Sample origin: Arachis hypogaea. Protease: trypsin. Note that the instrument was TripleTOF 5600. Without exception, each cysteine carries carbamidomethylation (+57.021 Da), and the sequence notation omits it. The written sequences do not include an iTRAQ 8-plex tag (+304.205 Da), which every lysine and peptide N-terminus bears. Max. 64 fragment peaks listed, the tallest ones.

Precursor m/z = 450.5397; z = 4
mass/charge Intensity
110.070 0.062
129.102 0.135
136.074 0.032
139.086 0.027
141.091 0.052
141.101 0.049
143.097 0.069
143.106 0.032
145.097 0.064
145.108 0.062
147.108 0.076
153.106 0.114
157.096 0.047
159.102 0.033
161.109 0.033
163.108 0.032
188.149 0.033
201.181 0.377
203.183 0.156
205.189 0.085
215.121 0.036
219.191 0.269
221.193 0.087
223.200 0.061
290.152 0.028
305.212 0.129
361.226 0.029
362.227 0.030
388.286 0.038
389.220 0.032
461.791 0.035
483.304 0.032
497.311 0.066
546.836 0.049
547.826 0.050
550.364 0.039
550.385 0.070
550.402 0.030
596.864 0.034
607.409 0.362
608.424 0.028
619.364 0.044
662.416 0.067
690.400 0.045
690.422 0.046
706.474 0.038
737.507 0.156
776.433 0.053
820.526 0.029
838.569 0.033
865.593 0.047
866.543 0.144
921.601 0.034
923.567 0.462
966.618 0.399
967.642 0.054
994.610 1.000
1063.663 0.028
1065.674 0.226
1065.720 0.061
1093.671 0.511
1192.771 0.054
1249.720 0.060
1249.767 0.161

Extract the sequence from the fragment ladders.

Since the precursor at m/z 450.5397 has charge 4+, its neutral mass is 1798.130 Da.

Stepping through the y ions from the C-terminus, beginning from water plus a proton (19.018):
y2 550.385: +531.367 = perhaps K(+304.21) + V (order unknown)
y3 607.409: +57.024 = G
y4 706.474: +99.065 = V
The last y ion falls 1092.66 short of MH+, which corresponds to residues left unassigned

b series, read from the N-terminus, starting from a proton (1.007):
b1 737.507: +736.500 = K(+304.21) with the terminal +304.21
b2 866.543: +129.036 = E
b3 923.567: +57.024 = G
b4 994.610: +71.043 = A
b5 1093.671: +99.061 = V
b ion 1249.767: +156.096 = perhaps R, or G + V (order unknown)
Remaining mass between the last b ion and MH+ - H2O: 531.36 = perhaps K(+304.21) + V (order unknown)

Partial sequence: KEGAVVG[gap 531.367].

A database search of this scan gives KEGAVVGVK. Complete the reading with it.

The gap of 531.367 is VK(+304.21), calculated 531.369.
Calculated mass 1798.144 Da; observed 1798.130 Da.

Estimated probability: 98%
Fragment matches: 550.385 [y2]; 607.409 [y3]; 706.474 [y4]; 737.507 [b1]; 866.543 [b2]; 923.567 [b3]; 994.610 [b4]; 1093.671 [b5]; 1192.771 [b6]; 1249.767 [b7]; 838.569 [a2]; 966.618 [a4]; 129.102 [internal VG-CO]; 157.096 [internal VG]; 305.212 [tag ion]